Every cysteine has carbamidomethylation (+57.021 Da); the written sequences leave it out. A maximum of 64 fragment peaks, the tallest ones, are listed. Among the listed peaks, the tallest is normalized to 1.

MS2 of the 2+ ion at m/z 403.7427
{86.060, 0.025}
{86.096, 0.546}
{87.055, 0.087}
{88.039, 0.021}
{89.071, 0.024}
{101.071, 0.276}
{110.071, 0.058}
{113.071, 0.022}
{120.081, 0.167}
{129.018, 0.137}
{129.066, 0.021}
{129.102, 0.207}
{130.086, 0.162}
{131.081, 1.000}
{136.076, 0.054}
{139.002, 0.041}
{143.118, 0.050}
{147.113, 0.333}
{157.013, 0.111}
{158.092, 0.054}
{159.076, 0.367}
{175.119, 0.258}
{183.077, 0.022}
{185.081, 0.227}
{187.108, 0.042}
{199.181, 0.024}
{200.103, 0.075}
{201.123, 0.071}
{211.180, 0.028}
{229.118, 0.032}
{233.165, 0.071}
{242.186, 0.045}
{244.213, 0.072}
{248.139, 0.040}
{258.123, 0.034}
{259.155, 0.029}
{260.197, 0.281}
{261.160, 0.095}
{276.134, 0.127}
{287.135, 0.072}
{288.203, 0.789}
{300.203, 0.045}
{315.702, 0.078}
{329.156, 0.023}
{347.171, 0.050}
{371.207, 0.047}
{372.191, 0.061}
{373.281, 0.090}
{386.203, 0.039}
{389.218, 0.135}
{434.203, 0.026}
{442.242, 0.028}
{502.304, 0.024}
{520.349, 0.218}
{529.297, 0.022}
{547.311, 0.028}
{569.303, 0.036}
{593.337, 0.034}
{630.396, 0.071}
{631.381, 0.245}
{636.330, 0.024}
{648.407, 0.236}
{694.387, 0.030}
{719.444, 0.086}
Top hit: SAQFILK
ID confidence: very strong
Other possibilities: none found
Mods: none
Molecular formula: C38H63N9O10
Theoretical neutral mass: 805.4698 Da
Explained intensity: 63%
Cleavages seen: 6 of 6
Assigned peaks:
{86.060, 0.025} [?]
{86.096, 0.546} [immonium L/I]
{87.055, 0.087} [?]
{88.039, 0.021} [?]
{89.071, 0.024} [?]
{101.071, 0.276} [immonium Q]
{110.071, 0.058} [?]
{113.071, 0.022} [?]
{120.081, 0.167} [immonium F]
{129.018, 0.137} [?]
{129.066, 0.021} [?]
{129.102, 0.207} [y1-H2O]
{130.086, 0.162} [y1-NH3]
{131.081, 1.000} [a2]
{136.076, 0.054} [?]
{139.002, 0.041} [?]
{143.118, 0.050} [?]
{147.113, 0.333} [y1]
{157.013, 0.111} [?]
{158.092, 0.054} [?]
{159.076, 0.367} [b2]
{175.119, 0.258} [?]
{183.077, 0.022} [?]
{185.081, 0.227} [?]
{187.108, 0.042} [?]
{199.181, 0.024} [?]
{200.103, 0.075} [internal AQ]
{201.123, 0.071} [?]
{211.180, 0.028} [?]
{229.118, 0.032} [?]
{233.165, 0.071} [internal FI-CO]
{242.186, 0.045} [y2-H2O]
{244.213, 0.072} [?]
{248.139, 0.040} [internal QF-CO]
{258.123, 0.034} [?]
{259.155, 0.029} [?]
{260.197, 0.281} [y2]
{261.160, 0.095} [internal FI]
{276.134, 0.127} [internal QF]
{287.135, 0.072} [b3]
{288.203, 0.789} [?]
{300.203, 0.045} [?]
{315.702, 0.078} [?]
{329.156, 0.023} [?]
{347.171, 0.050} [internal AQF]
{371.207, 0.047} [?]
{372.191, 0.061} [?]
{373.281, 0.090} [y3]
{386.203, 0.039} [?]
{389.218, 0.135} [internal QFI]
{434.203, 0.026} [b4]
{442.242, 0.028} [?]
{502.304, 0.024} [internal QFIL]
{520.349, 0.218} [y4]
{529.297, 0.022} [?]
{547.311, 0.028} [?]
{569.303, 0.036} [?]
{593.337, 0.034} [?]
{630.396, 0.071} [?]
{631.381, 0.245} [y5-NH3]
{636.330, 0.024} [?]
{648.407, 0.236} [y5]
{694.387, 0.030} [?]
{719.444, 0.086} [y6]

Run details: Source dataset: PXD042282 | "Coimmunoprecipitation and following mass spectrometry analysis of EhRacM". Biological source: Entamoeba histolytica HM-1:IMSS. Experimental condition: strain: HM-1:IMSS; material: trophozoites; genotype: HA-EhRacM overexpression; treatment: DSP crosslinking; medium: BIS medium; extract: anti-HA co-immunoprecipitation eluate. enzyme=trypsin. The mass spectrometer used for acquisition was Orbitrap Fusion Lumos.